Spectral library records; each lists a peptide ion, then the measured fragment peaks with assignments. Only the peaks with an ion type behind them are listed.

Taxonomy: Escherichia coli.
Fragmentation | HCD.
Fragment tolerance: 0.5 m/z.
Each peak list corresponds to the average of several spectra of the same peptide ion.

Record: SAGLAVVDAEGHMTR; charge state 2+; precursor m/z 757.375
216.2 35 b(3)
311.2 10 b(4)-18
329.2 14 b(4)
372.3 12 a(5)
382.3 24 b(5)-18
400.3 27 b(5)
407.2 6 y(3)
471.3 9 a(6)
481.3 10 b(6)-18
580.4 1 b(7)-18
601.3 22 y(5)
602.3 8 y(5) 13C
678.5 5 y(13)(2+)
730.4 12 y(6)
731.5 2 y(6) 13C
916.4 65 y(8)
998.5 2 y(9)-17
1015.5 100 y(9)
1016.5 51 y(9) 13C
1114.5 63 y(10)
1115.6 29 y(10) 13C
1185.6 63 y(11)
1186.6 31 y(11) 13C
1355.8 5 y(13)
Chance of being right: 99%